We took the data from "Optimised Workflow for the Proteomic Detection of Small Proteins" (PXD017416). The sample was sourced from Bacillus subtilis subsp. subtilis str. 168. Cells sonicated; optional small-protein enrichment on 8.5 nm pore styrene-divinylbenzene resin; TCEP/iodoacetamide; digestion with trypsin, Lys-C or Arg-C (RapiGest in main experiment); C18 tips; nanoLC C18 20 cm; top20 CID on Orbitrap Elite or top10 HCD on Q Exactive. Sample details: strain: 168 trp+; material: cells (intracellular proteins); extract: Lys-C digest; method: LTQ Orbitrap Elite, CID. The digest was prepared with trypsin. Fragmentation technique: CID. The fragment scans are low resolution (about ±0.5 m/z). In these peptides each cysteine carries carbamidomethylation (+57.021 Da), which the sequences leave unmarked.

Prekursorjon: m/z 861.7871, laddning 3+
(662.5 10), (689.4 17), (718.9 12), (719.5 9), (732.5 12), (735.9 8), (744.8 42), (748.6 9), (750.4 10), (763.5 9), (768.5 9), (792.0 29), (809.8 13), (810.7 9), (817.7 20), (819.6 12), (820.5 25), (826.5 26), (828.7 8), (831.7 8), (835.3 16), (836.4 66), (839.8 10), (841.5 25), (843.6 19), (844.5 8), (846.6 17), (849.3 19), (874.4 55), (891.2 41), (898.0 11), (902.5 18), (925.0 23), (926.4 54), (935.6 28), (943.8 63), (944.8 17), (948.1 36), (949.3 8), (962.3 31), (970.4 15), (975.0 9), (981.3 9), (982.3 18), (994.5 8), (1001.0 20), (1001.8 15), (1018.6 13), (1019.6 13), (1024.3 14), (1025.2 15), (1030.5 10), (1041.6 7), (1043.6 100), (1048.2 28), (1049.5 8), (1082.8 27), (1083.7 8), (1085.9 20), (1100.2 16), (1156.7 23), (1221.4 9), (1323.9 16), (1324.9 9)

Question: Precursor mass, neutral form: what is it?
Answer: 2582.339 Da, calculated as (m/z − 1.00728) × 3.

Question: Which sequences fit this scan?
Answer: AAELIYAGIVGDTGRFLFPNTTEK
Confidence: confident, 99%

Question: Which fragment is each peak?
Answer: 689.4 -> y6; 732.5 -> b7; 744.8 -> b15^2; 763.5 -> y13^2; 792.0 -> y14^2; 836.4 -> y7; 841.5 -> y15^2; 874.4 -> b17^2; 898.0 -> y16^2; 902.5 -> b9; 926.4 -> y17^2; 948.1 -> b18^2; 962.3 -> y18^2; 1041.6 -> b11-17; 1043.6 -> y19^2; 1100.2 -> y20^2; 1156.7 -> y21^2; 1221.4 -> y22^2

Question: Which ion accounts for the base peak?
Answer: The ion at m/z 1043.6 is y19^2, corresponding to the last 19 residues (YAGIVGDTGRFLFPNTTEK), charge 2+.

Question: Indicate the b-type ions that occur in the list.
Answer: b7, b9, b15, b17 and b18.

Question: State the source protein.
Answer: Bifunctional oligoribonuclease and PAP phosphatase NrnA (nrnA, O34600), residues 145 to 168.